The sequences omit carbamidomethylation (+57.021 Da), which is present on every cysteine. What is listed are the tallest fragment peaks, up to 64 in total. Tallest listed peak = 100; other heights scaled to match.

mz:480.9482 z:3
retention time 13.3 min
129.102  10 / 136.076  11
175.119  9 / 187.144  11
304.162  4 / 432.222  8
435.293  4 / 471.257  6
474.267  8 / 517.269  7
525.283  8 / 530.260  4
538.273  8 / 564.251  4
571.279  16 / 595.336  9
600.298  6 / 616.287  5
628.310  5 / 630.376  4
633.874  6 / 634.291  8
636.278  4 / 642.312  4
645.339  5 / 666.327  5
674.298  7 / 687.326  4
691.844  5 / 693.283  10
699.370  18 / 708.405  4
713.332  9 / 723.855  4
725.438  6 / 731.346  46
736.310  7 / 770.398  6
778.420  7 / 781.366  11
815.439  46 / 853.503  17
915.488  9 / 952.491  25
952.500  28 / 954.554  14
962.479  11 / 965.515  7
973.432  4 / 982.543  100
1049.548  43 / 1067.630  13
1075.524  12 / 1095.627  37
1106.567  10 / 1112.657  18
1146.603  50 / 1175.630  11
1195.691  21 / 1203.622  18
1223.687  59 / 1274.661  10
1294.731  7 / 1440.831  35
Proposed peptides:
- RRVEALQELQAK | good
Elemental formula: C61H109N21O19
Error: +1.3 ppm
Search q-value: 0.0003
Protein's organism: Chlamydomonas reinhardtii
Order not fixed by the main ion series: R1-L6
Fragment ions:
  982.543 b8
  1223.687 b10
  1095.627 b9
  1440.831 precursor
  1195.691 a10
  699.370 y6-17
  853.503 b7
  954.554 a8
  1067.630 a9
  129.102 y1-18
  595.336 b5-17
  1294.731 b11
  965.515 b8-17
  725.438 b6
Likely interfering peptide: YGAPPHGGAGVGLER [z=3] - y1 175.119, y2 304.162, y4 474.267, y9 815.439, y10 952.500, y11 1049.548, y12 1146.603, y14 1274.661

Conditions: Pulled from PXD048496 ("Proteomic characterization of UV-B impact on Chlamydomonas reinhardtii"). The analysed material came from Chlamydomonas reinhardtii. Protein cleavage by trypsin. MS/MS acquired on Q Exactive HF.